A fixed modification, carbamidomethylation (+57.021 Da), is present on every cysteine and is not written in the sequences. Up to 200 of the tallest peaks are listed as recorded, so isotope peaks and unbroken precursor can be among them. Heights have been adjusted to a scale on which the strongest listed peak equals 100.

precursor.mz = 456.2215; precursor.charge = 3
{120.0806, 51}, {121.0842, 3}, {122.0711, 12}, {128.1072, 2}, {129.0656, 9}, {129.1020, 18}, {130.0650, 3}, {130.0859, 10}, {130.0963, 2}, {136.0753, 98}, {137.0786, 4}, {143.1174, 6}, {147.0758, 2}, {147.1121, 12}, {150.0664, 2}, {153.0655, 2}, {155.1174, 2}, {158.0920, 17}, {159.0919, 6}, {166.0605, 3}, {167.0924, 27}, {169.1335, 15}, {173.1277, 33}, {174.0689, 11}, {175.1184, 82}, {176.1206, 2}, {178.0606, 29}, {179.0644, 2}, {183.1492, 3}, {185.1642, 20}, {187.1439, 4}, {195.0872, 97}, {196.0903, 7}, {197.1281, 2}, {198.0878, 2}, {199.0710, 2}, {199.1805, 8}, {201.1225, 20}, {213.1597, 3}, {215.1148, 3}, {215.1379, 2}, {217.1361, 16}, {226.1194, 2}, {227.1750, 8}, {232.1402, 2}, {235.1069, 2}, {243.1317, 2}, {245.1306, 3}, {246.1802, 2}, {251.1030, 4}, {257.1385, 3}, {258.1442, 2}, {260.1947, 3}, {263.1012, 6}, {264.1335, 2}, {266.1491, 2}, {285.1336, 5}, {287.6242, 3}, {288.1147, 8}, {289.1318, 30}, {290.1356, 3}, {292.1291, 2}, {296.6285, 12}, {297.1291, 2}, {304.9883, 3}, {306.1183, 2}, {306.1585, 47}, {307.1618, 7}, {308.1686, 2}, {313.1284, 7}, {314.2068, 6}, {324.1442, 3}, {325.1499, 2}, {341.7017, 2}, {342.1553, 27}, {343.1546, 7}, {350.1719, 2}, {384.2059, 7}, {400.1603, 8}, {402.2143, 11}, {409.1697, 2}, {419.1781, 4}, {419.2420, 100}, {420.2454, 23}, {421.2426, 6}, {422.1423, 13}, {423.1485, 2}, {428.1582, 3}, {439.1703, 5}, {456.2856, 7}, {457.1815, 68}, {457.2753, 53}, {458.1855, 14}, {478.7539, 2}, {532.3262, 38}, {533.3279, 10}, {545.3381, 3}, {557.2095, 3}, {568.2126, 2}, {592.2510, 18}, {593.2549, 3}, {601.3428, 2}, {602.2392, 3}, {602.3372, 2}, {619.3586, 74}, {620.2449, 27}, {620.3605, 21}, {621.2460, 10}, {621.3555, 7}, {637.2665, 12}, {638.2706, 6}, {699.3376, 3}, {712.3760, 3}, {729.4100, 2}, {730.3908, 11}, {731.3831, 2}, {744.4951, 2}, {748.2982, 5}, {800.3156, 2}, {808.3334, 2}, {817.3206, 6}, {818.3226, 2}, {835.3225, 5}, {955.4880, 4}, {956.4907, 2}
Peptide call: GHFDYQSLLMR
Chance of being right: 99%
Elemental formula: C61H91N17O17S
Matched intensity: 67%
Cleavages seen: 8 of 10
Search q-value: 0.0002
Peaks accounted for: 120.0806 -> imm F, 121.0842 -> imm F iso1, 136.0753 -> imm Y, 137.0786 -> imm Y iso1, 158.0920 -> y1-NH3, 167.0924 -> a2, 173.1277 -> SL-CO internal, 175.1184 -> y1, 176.1206 -> y1 iso1, 195.0872 -> b2, 196.0903 -> b2 iso1, 199.1805 -> LL-CO internal, 201.1225 -> SL internal, 217.1361 -> LM-CO internal, 227.1750 -> LL internal, 235.1069 -> FD-CO internal, 245.1306 -> LM internal, 257.1385 -> HF-CO internal, 263.1012 -> FD internal, 264.1335 -> YQ-CO internal, 285.1336 -> HF internal, 289.1318 -> y2-NH3, 290.1356 -> y2-NH3 iso1, 292.1291 -> YQ internal, 306.1585 -> y2, 307.1618 -> y2 iso1, 308.1686 -> y2 iso2, 314.2068 -> SLL internal, 324.1442 -> b3-H2O, 342.1553 -> b3, 400.1603 -> HFD internal, 402.2143 -> y3-NH3, 409.1697 -> b7-H2O++, 419.2420 -> y3, 420.2454 -> y3 iso1, 439.1703 -> b4-H2O, 532.3262 -> y4, 533.3279 -> y4 iso1, 592.2510 -> a5, 593.2549 -> a5 iso1, 601.3428 -> y5-H2O, 602.2392 -> b5-H2O, 602.3372 -> y5-NH3, 619.3586 -> y5, 620.2449 -> b5, 620.3605 -> y5 iso1, 621.2460 -> b5 iso1, 729.4100 -> y6-H2O, 730.3908 -> y6-NH3, 748.2982 -> b6, 817.3206 -> b7-H2O, 818.3226 -> b7-H2O iso1

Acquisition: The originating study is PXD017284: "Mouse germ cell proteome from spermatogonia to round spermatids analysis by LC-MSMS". Sample source (organism): Mus musculus. Conditions of this sample: material: male germ cells; fraction: fraction 4. The digest was prepared with trypsin. Precursors were fragmented using HCD; instrument: Q Exactive HF.